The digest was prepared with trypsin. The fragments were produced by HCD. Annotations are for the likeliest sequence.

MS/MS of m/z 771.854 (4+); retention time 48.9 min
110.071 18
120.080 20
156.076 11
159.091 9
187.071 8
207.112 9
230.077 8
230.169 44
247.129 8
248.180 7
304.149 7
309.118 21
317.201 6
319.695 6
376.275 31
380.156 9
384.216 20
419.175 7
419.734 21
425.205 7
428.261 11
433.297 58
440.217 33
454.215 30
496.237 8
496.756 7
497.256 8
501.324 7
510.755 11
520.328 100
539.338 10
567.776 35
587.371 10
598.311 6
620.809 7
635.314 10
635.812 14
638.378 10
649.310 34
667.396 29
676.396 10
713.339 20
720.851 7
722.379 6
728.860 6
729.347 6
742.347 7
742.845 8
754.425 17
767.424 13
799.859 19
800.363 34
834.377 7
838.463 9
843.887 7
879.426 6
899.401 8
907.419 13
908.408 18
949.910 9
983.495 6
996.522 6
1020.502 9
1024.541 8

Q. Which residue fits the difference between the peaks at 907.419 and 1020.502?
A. Gap: 113.083 | Match: leucine or isoleucine (L/I) | Residue mass: 113.084

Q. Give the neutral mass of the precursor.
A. Multiplying (m/z − 1.00728) by 4 gives a neutral mass of 3083.387 Da.

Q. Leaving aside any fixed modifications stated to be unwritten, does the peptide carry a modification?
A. Yes, report a TMT 6/10/11-plex tag on the N-terminus and a TMT 6/10/11-plex tag on K24.

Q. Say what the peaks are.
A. immonium H 110.071, immonium F 120.080, immonium W 159.091, internal GE 187.071, internal ND 230.077, cleaved tag 230.169, b1 317.201, y1 376.275, y2 433.297, b7^2 454.215, b8^2 510.755, y3 520.328, b9^2 567.776, b4 598.311, y10^2 635.812, b10^2 649.310, y4 667.396, b5 713.339, b11^2 742.347, b11^2 M+1 742.845, y5 754.425, b12^2 799.859, b12^2 M+1 800.363, b13-H2O^2 834.377, a7 879.426, b7 907.419, b15-NH3^2 949.910, y7 983.495, b8 1020.502

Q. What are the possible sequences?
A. (+229.16)-SGSHDGHINYWDSETGENDSFSGK(+229.16) (confidence 0.99)

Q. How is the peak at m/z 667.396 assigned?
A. m/z: 667.396 | Ion: y4 | Description: the last 4 residues (FSGK), charge 1+

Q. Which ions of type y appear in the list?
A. y1, y2, y3, y4, y5, y7 and y10.

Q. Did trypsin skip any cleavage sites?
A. No missed cleavages.

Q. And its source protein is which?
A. WD repeat-containing protein 1 (Wdr1, O88342, Mus musculus), residues 339 to 362.